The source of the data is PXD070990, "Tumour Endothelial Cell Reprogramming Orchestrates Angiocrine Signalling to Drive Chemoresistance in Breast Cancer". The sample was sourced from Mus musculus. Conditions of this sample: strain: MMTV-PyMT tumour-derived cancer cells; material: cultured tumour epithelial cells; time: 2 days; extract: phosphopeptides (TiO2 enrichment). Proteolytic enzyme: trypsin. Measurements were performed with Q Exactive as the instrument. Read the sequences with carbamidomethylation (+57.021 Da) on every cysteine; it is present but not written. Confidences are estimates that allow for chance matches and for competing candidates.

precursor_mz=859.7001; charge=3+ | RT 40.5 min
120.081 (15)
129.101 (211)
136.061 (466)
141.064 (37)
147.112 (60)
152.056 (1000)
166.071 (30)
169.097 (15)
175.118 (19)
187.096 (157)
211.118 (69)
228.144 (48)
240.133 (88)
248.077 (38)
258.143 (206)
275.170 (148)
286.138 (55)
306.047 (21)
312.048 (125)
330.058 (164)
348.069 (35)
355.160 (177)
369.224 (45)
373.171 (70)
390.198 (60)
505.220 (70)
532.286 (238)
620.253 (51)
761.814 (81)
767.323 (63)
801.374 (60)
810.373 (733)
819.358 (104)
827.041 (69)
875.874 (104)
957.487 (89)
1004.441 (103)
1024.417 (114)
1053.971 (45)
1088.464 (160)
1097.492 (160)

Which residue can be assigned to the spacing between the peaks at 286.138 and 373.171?
The match is serine (S): gap 87.033, residue mass 87.032.

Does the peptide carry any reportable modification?
Yes. Reportable: phosphorylation on S12.

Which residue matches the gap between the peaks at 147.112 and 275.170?
Subtraction gives 128.058, which matches the residue mass of glutamine (Q) (128.059).

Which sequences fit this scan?
ADVSVEKLDGES[Phospho]DKEQFDDDQK (very strong)

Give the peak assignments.
imm(F) 120.081, y1-H2O 129.101, y1 147.112, a3 258.143, y2 275.170, b3 286.138, b4-H2O 355.160, b4 373.171, y3 390.198, y4 505.220, y5 620.253, y13-H3PO4++ 761.814, y6 767.323, parent-H3PO4+++ 827.041, y15-H3PO4++ 875.874, b9 957.487, y17-H3PO4++ 1004.441, y8 1024.417, y18-H3PO4++ 1053.971, y19-H3PO4++ 1097.492

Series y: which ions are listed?
y1, y2, y3, y4, y5, y6 and y8.

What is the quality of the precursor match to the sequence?
-0.7 ppm, based on a calculated m/z of 859.7007.

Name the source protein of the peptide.
Calmodulin-regulated spectrin-associated protein 2 (Camsap2, Q8C1B1), residues 1109 to 1130.